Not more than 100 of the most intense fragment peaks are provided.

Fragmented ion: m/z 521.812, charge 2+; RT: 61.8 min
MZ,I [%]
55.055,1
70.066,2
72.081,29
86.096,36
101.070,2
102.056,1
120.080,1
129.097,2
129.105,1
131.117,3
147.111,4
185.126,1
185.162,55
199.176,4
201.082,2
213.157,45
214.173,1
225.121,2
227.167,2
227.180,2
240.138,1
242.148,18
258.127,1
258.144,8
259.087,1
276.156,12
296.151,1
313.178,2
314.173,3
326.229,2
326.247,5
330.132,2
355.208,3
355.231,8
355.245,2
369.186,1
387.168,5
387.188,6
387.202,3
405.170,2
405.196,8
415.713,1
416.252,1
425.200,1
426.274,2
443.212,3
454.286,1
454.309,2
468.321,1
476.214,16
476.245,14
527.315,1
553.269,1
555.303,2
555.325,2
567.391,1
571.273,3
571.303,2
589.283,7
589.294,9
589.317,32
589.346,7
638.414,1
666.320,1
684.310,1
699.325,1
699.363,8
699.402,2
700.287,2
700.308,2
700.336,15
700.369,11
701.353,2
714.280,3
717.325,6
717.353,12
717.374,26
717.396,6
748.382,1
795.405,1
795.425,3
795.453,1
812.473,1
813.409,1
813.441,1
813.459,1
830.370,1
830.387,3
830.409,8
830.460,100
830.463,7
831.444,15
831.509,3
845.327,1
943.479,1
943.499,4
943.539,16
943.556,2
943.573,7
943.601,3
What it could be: {"VLLQLAEEK": 0.99}
Elemental formula: C47H83N11O15
Monoisotopic mass: 1041.6070 Da
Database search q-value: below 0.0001
Protein match: Amino acid ABC transporter ATP-binding protein, PAAT family (Lreu_0295, A5VI91)
Position in protein: 181-189
Precursor neutral mass: 1041.609 Da
Annotation:
ion	m/z
V immonium	72.081
L/I immonium	86.096
Q immonium	101.070
E immonium	102.056
y1-H2O	129.105
y1	147.111
internal LA	185.126
a2	185.162
internal AE	201.082
b2	213.157
internal LQ	242.148
y2-H2O	258.144
internal EE	259.087
y2	276.156
internal LAE	314.173
b3	326.247
internal AEE	330.132
internal LLQ	355.231
y3-H2O	387.188
y3	405.196
internal LQLA	426.274
internal LAEE	443.212
b4	454.309
internal LLQL	468.321
y4	476.245
b5	567.391
y5-H2O	571.303
y5	589.317
b6	638.414
y6-H2O	699.363
y6-NH3	700.336
y6	717.374
y7-H2O	812.473
y7-NH3	813.441
y7	830.463
y8	943.539

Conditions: The study characterizes membrane vesicles shed by Lactobacillus species and compares the protein content of purified vesicles with that of the producing cell pellets. Vesicles and pellets were harvested at 60 h from anaerobic MRS cultures in biological triplicate and analysed by shotgun proteomics. Recorded for this sample: organism: Lactobacillus reuteri; strain: ATCC 23272; material: cell pellet; time: 60 h growth; medium: MRS broth, anaerobic. Proteolysis: trypsin. What were the spectra measured on? TripleTOF 5600.